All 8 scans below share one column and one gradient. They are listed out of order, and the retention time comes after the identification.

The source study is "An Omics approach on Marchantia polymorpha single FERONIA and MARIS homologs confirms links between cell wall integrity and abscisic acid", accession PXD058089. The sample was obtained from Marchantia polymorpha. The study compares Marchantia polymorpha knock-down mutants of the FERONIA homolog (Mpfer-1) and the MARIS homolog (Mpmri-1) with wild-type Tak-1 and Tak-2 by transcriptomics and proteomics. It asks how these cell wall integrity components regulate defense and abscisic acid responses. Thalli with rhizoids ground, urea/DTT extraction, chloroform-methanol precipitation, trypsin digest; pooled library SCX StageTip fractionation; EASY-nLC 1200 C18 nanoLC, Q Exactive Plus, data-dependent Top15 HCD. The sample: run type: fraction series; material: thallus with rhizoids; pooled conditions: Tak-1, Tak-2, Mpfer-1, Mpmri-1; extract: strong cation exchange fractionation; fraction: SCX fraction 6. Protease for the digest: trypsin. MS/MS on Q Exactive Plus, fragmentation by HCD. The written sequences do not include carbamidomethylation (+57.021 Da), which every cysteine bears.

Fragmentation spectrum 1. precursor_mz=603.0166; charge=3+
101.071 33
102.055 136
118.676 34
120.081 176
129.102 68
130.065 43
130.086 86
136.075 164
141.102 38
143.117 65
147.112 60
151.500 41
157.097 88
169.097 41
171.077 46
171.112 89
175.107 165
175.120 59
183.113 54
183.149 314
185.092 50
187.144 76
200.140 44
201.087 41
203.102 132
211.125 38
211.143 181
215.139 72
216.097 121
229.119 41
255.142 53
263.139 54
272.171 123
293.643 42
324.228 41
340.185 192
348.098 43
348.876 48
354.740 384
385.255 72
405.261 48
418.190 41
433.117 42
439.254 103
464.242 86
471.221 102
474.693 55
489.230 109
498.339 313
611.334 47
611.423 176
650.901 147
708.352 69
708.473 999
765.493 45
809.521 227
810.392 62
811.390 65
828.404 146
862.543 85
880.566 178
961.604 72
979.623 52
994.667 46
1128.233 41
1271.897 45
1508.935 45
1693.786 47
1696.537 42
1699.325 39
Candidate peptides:
1. TTNTAPLEVATPILIPR - 99%
Annotation: 102.055 (E immonium), 141.102 (int. AP-CO), 143.117 (int. VA-CO), 169.097 (int. AP), 171.112 (int. VA), 175.107 (a2), 175.120 (y1), 183.149 (int. PL-CO), 185.092 (b2-H2O), 203.102 (b2), 211.143 (int. PL), 216.097 (int. TN), 229.119 (int. EV), 255.142 (y2-NH3), 272.171 (y2), 324.228 (int. PIL), 340.185 (int. PLE), 354.740 (y6²⁺), 385.255 (y3), 405.261 (y7²⁺), 418.190 (b4), 439.254 (int. PLEV), 471.221 (b5-H2O), 489.230 (b5), 498.339 (y4), 611.334 (int. PLEVAT), 611.423 (y5), 650.901 (y12-H2O²⁺), 708.473 (y6), 809.521 (y7), 810.392 (b8-H2O), 811.390 (b8-NH3), 828.404 (b8), 862.543 (y8-H2O), 880.566 (y8), 961.604 (y9-H2O), 979.623 (y9)
RT: 86.7 min

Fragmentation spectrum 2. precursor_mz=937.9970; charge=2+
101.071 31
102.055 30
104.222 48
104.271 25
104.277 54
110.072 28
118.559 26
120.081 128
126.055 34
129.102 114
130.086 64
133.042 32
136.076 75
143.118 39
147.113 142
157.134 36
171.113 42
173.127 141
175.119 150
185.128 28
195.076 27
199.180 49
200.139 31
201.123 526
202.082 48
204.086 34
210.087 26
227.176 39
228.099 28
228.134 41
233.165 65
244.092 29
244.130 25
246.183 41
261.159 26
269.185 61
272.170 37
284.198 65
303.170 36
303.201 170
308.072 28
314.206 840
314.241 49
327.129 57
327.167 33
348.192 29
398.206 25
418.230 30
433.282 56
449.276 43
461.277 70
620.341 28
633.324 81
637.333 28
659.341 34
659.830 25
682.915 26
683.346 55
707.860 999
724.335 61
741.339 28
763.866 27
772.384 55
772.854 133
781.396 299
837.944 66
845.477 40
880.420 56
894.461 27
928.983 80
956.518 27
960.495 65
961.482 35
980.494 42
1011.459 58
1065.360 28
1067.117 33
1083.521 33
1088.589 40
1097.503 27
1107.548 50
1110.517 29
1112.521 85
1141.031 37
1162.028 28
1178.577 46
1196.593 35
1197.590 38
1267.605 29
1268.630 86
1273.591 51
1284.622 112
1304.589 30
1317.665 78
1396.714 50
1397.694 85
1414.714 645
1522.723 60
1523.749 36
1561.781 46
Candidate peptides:
1. SLLFPGGDKDLVNTDGVK - 99%
Annotation: 120.081 (F immonium), 129.102 (y1-H2O), 130.086 (y1-NH3), 147.113 (y1), 173.127 (a2), 199.180 (int. LL-CO), 201.123 (b2), 227.176 (int. LL), 233.165 (int. LF-CO), 244.130 (int. DK), 246.183 (y2), 261.159 (int. LF), 303.201 (y3), 314.206 (b3), 327.129 (int. PGGD), 418.230 (y4), 433.282 (a4), 461.277 (b4), 633.324 (y6), 659.341 (y13²⁺), 707.860 (y14²⁺), 772.384 (y15-H2O²⁺), 781.396 (y15²⁺), 837.944 (y16²⁺), 845.477 (y8), 928.983 (parent-H2O²⁺), 960.495 (y9), 1088.589 (y10), 1317.665 (y13), 1396.714 (y14-H2O), 1397.694 (y14-NH3), 1414.714 (y14), 1561.781 (y15)
RT: 78.5 min

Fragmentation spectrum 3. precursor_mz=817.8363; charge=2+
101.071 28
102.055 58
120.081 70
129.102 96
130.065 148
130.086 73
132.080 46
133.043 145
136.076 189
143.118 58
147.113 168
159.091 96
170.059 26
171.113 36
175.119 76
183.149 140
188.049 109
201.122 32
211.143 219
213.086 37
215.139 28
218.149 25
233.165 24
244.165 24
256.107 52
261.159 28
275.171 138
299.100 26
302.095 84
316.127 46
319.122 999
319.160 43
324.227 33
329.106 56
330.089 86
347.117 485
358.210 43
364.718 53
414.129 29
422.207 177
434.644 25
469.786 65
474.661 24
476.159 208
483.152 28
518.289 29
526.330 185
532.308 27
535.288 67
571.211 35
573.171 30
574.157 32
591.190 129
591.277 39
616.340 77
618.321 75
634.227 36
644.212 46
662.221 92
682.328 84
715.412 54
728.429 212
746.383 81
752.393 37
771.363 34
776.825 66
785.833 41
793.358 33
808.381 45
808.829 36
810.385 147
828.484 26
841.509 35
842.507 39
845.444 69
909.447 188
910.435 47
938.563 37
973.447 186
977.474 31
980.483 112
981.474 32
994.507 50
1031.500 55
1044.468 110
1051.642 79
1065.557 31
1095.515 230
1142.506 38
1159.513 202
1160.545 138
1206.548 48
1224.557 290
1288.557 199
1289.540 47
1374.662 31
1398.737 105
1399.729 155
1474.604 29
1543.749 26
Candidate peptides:
1. CWEDAYQM[Oxidation]IM[Oxidation]GAK - 99%
Annotation: 101.071 (Q immonium), 102.055 (E immonium), 129.102 (y1-H2O), 130.086 (y1-NH3), 133.043 (a1), 136.076 (Y immonium), 147.113 (y1), 159.091 (W immonium), 201.122 (y2-NH3), 218.149 (y2), 275.171 (y3), 316.127 (int. WE), 319.122 (a2), 329.106 (b2-H2O), 347.117 (b2), 358.210 (y4-CH4SO), 422.207 (y4), 476.159 (b3), 535.288 (y5), 573.171 (b4-H2O), 591.190 (b4), 634.227 (a5), 644.212 (b5-H2O), 662.221 (b5), 682.328 (y6), 746.383 (y7-CH4SO), 785.833 (parent-CH4SO²⁺), 793.358 (y7-NH3), 808.829 (parent-H2O²⁺), 810.385 (y7), 909.447 (y8-CH4SO), 973.447 (y8), 980.483 (y9-CH4SO), 1044.468 (y9), 1095.515 (y10-CH4SO), 1159.513 (y10), 1224.557 (y11-CH4SO), 1288.557 (y11)
RT: 75.5 min

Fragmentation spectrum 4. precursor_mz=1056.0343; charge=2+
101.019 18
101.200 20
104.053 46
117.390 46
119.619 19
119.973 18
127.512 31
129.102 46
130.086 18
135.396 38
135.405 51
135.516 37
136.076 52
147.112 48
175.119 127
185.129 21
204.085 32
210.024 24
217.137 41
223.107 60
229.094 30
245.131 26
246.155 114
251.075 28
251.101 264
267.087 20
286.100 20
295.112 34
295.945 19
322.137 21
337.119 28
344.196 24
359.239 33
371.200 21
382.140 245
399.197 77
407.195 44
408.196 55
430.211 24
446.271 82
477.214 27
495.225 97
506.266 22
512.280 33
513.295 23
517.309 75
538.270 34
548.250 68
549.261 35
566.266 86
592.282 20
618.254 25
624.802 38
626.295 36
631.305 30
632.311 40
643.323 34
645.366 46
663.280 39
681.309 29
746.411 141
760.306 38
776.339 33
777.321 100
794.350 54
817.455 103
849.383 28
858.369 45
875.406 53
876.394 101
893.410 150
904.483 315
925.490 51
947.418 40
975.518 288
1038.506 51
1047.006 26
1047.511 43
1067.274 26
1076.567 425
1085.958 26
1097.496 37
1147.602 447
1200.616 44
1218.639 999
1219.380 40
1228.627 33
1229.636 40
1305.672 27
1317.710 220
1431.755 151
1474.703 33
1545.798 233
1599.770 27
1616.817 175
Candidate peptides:
1. SYMLANNVAATASATQASIAR - 99%
Annotation: 104.053 (M immonium), 136.076 (Y immonium), 175.119 (y1), 185.129 (int. LA), 217.137 (int. ML-CO), 223.107 (a2), 229.094 (int. NN), 245.131 (int. ML), 246.155 (y2), 251.101 (b2), 295.112 (int. YM), 359.239 (y3), 382.140 (b3), 399.197 (int. ANNV), 408.196 (int. YML), 430.211 (int. MLAN), 446.271 (y4), 477.214 (b4-H2O), 495.225 (b4), 517.309 (y5), 538.270 (a5), 548.250 (b5-H2O), 566.266 (b5), 645.366 (y6), 663.280 (b6-NH3), 746.411 (y7), 776.339 (b7-H2O), 777.321 (b7-NH3), 794.350 (b7), 817.455 (y8), 875.406 (b8-H2O), 876.394 (b8-NH3), 893.410 (b8), 904.483 (y9), 947.418 (b9-NH3), 975.518 (y10), 1047.006 (parent-H2O²⁺), 1047.511 (parent-NH3²⁺), 1076.567 (y11), 1147.602 (y12), 1200.616 (y13-H2O), 1218.639 (y13), 1317.710 (y14), 1431.755 (y15), 1545.798 (y16), 1616.817 (y17)
RT: 79.7 min

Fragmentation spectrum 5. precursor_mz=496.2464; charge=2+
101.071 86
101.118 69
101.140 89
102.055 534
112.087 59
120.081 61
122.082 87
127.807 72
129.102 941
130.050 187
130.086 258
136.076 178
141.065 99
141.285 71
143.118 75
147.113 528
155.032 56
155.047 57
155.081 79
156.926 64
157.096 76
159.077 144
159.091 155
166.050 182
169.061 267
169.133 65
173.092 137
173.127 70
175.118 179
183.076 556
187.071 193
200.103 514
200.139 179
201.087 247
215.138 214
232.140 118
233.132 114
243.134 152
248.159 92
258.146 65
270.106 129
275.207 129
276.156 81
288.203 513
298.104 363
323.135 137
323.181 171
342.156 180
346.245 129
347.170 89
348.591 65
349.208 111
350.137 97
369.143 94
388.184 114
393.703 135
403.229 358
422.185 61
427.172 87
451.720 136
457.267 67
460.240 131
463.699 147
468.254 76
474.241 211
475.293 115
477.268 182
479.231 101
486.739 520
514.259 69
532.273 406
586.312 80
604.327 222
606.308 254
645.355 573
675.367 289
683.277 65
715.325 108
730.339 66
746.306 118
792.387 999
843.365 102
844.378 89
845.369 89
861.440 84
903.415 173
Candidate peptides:
1. AQWEQTTK - 99%
Annotation: 101.071 (Q immonium), 102.055 (E immonium), 129.102 (y1-H2O), 130.086 (y1-NH3), 147.113 (y1), 159.091 (W immonium), 183.076 (b2-NH3), 200.103 (b2), 248.159 (y2), 349.208 (y3), 388.184 (y6-NH3²⁺), 451.720 (y7-H2O²⁺), 460.240 (y4-NH3), 477.268 (y4), 606.308 (y5), 792.387 (y6), 903.415 (y7-NH3)
RT: 19.8 min

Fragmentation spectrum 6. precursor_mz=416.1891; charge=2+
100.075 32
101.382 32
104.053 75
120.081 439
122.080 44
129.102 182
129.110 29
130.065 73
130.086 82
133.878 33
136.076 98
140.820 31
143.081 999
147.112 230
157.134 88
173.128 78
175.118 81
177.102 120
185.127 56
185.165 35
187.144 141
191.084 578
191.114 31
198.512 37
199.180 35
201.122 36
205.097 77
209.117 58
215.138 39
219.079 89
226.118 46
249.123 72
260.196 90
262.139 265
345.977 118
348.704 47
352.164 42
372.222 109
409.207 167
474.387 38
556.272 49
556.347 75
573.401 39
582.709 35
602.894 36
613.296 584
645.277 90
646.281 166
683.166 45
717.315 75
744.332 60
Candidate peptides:
1. SMGFFDK - 99%
Annotation: 104.053 (M immonium), 120.081 (F immonium), 129.102 (y1-H2O), 130.086 (y1-NH3), 147.112 (y1), 177.102 (int. GF-CO), 191.084 (a2), 205.097 (int. GF), 219.079 (b2), 262.139 (y2), 352.164 (int. GFF), 409.207 (y3), 556.272 (y4), 613.296 (y5), 744.332 (y6)
RT: 57.6 min

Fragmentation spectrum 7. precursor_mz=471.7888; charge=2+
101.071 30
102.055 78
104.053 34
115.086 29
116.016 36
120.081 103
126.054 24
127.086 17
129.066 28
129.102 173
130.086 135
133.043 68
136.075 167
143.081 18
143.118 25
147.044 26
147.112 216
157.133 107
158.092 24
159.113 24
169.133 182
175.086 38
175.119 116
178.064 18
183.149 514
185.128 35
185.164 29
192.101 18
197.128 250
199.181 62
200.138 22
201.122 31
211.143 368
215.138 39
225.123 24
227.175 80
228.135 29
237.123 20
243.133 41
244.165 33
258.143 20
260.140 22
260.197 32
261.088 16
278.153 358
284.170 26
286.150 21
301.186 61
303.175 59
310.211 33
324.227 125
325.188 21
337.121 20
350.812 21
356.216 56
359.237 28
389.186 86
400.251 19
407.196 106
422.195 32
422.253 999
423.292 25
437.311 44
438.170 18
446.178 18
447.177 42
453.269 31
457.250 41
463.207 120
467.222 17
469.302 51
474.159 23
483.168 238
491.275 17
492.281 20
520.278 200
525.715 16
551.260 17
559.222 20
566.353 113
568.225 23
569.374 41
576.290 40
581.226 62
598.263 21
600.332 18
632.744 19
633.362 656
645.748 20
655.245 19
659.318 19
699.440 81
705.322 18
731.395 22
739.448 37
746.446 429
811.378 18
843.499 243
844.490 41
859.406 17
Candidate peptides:
1. VPIIIEMK - 99%
Annotation: 102.055 (E immonium), 104.053 (M immonium), 129.102 (y1-H2O), 130.086 (y1-NH3), 147.112 (y1), 169.133 (a2), 183.149 (int. PI-CO), 197.128 (b2), 199.181 (int. II-CO), 211.143 (int. PI), 215.138 (int. IE-CO), 225.123 (int. IE-H2O), 227.175 (int. II), 243.133 (int. IE), 260.140 (y2-H2O), 261.088 (int. EM), 278.153 (y2), 310.211 (b3), 324.227 (int. PII), 356.216 (int. IIE), 389.186 (y3-H2O), 407.196 (y3), 422.253 (y7²⁺), 423.292 (b4), 437.311 (int. PIII), 469.302 (int. IIIE), 520.278 (y4), 566.353 (int. PIIIE), 633.362 (y5), 746.446 (y6), 843.499 (y7)
RT: 74.6 min

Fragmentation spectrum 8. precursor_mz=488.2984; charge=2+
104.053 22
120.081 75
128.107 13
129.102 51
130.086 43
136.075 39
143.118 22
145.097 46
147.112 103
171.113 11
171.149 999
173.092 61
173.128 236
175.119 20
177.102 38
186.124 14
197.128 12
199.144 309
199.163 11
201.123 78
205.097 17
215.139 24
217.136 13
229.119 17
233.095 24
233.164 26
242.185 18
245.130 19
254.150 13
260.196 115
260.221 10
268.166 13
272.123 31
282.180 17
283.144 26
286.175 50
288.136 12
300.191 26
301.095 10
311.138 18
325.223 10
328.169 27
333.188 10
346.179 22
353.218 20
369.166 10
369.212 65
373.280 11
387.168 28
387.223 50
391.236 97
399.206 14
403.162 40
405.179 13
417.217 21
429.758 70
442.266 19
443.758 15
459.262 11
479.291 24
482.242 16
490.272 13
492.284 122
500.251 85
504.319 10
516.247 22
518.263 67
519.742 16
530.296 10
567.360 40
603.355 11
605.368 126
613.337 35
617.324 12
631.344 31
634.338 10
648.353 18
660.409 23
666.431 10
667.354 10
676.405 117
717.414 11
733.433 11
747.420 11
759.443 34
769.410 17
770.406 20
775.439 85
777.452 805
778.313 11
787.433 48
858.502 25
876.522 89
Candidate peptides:
1. VVTALTMLK - 99%
Annotation: 104.053 (M immonium), 129.102 (y1-H2O), 130.086 (y1-NH3), 145.097 (int. TA-CO), 147.112 (y1), 171.149 (a2), 173.092 (int. TA), 173.128 (int. VT-CO), 197.128 (int. LT-H2O), 199.144 (b2), 201.123 (int. VT), 215.139 (int. LT), 217.136 (int. ML-CO), 233.095 (int. TM), 242.185 (y2-H2O), 245.130 (int. ML), 260.196 (y2), 268.166 (int. TAL-H2O), 282.180 (b3-H2O), 286.175 (int. TAL), 300.191 (b3), 328.169 (int. LTM-H2O), 346.179 (int. LTM), 353.218 (b4-H2O), 387.223 (int. TALT), 391.236 (y3), 417.217 (int. ALTM), 429.758 (y8-H2O²⁺), 459.262 (int. LTML), 479.291 (parent-H2O²⁺), 492.284 (y4), 605.368 (y5), 676.405 (y6), 759.443 (y7-H2O), 777.452 (y7), 858.502 (y8-H2O), 876.522 (y8)
RT: 73.4 min